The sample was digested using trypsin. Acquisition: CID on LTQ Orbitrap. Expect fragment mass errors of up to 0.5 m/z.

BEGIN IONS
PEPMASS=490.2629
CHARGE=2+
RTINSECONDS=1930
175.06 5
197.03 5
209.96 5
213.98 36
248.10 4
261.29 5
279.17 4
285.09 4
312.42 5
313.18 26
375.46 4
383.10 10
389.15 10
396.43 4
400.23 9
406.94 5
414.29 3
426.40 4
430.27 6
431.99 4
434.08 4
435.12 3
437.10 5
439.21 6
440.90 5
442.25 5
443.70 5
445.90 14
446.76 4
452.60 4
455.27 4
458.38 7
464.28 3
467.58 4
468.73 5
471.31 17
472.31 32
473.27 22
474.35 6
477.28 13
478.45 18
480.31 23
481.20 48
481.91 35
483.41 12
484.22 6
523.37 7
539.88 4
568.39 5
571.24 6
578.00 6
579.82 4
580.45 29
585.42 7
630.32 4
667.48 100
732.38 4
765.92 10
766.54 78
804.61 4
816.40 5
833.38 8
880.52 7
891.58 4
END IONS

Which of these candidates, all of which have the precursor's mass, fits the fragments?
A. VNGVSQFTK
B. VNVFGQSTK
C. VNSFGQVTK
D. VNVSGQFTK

D
Number of matched b and y ions: 9 for A, 9 for B, 7 for C and 13 for D.

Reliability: 99%
Fragment ions:
667.48 → y6
766.54 → y7
481.20 → p-H2O++
213.98 → b2
580.45 → y5
313.18 → b3
400.23 → b4
833.38 → b8
880.52 → y8
585.42 → b6
523.37 → y4
439.21 → b5-H2O
816.40 → b8-NH3
197.03 → b2-NH3
568.39 → b6-NH3
732.38 → b7
248.10 → y2